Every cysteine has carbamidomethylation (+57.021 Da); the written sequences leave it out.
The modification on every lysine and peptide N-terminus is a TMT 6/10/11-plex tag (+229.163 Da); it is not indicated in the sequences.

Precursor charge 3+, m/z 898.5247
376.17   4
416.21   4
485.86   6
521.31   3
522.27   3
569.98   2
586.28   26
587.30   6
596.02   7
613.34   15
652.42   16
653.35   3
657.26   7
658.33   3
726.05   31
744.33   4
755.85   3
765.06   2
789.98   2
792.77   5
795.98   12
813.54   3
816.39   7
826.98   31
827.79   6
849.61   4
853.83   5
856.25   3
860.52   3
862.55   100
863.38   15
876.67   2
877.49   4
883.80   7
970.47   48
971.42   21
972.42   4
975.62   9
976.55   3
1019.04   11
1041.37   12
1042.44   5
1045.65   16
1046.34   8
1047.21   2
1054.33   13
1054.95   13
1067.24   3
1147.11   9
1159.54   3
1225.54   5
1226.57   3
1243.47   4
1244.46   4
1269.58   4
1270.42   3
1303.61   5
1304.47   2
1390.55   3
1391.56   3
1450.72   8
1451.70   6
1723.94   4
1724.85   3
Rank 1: KEDLVFIFW(+15.99)APESAPLK, 90%
Modifications: oxidation on W9
Formula: C121[13C]12H204N23[15N]3O32
Mass error: +2.7 ppm
Share of listed intensity explained: 74%
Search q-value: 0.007
Order taken from the database: K1-D3, L4-V5, F6-I7, P11-E12, P15-L16
Explained peaks: 376.17 y1 | 416.21 b3++ | 485.86 y7++ | 521.31 y8++ | 522.27 b5++ | 586.28 y3 | 613.34 y9-H2O++ | 652.42 b7++ | 657.26 y4 | 658.33 y4 isotope | 726.05 b8++ | 744.33 y5 | 826.98 b9++ | 862.55 b10++ | 970.47 y7 | 971.42 y7 isotope | 975.62 b12++ | 1019.04 b13++ | 1041.37 y8 | 1042.44 y8 isotope | 1045.65 b14-H2O++ or y16-NH3++ | 1054.95 b14++ | 1159.54 b16++ | 1225.54 y9-H2O | 1243.47 y9 | 1244.46 y9 isotope | 1303.61 b7 | 1304.47 b7 isotope | 1390.55 y10 | 1391.56 y10 isotope | 1450.72 b8 | 1451.70 b8 isotope | 1723.94 b10 | 1724.85 b10 isotope

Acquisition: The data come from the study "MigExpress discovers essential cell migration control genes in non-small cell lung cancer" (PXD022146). The sample was prepared from Homo sapiens. Recorded for this sample: material: cultured cells (cell lysate); medium: RPMI with 10% FBS. Proteins were digested with trypsin. The mass spectrometer used was Orbitrap Fusion Lumos, with CID as the fragmentation method. Fragments were measured at unit resolution, so match them within 0.5 m/z.